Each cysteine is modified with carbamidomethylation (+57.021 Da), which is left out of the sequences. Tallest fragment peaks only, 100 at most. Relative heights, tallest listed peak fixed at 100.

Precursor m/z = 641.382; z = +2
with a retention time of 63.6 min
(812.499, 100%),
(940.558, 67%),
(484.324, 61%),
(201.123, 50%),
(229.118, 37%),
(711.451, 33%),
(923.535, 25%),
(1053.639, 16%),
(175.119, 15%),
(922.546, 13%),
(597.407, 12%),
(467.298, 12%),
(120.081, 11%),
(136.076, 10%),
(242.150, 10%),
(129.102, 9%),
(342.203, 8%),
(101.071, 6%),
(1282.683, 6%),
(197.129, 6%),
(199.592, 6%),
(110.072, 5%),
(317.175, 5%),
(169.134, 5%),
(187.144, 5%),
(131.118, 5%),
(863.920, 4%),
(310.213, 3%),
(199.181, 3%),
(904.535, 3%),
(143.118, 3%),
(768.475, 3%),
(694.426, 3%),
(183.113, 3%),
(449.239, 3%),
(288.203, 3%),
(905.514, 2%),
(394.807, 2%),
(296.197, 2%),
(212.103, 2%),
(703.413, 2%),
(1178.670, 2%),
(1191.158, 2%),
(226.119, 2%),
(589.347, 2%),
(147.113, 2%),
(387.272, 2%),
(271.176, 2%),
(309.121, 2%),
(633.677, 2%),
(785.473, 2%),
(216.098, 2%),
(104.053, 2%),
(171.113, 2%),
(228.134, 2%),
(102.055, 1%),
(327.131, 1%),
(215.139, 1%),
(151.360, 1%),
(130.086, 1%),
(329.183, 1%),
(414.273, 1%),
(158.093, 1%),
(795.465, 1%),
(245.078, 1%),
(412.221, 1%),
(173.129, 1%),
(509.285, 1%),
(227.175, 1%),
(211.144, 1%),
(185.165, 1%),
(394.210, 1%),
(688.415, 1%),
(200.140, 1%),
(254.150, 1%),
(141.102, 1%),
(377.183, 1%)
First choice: DLLQTNIPVLR
Confidence in the match: near certain, 99%
Close rivals: -
Modified residues: none | Intensity explained: 80% | Bonds covered: 9 of 10 | Source protein: Endonuclease MutS2 (mutS, A0A0B7GZM3) | Location: 185-195
Peaks accounted for: y7 812.499, y8 940.558, y4 484.324, a2 201.123, b2 229.118, y6 711.451, y8-NH3 923.535, y9 1053.639, y1 175.119, y8-H2O 922.546, y5 597.407, y4-NH3 467.298, internal LQ 242.150, b3 342.203, imm. Q 101.071, internal PV 197.129, internal PV-CO 169.134, internal IPV 310.213, internal LL-CO 199.181, y6-NH3 694.426, y2 288.203, y3 387.272, y2-NH3 271.176, internal TN 216.098, internal NI 228.134, internal TNI 329.183, y1-NH3 158.093, y7-NH3 795.465, internal LL 227.175, internal IP 211.144, internal NI-CO 200.140

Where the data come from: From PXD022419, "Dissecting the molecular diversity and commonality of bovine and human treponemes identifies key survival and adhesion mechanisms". Protease used: trypsin. For these measurements the instrument was Q Exactive.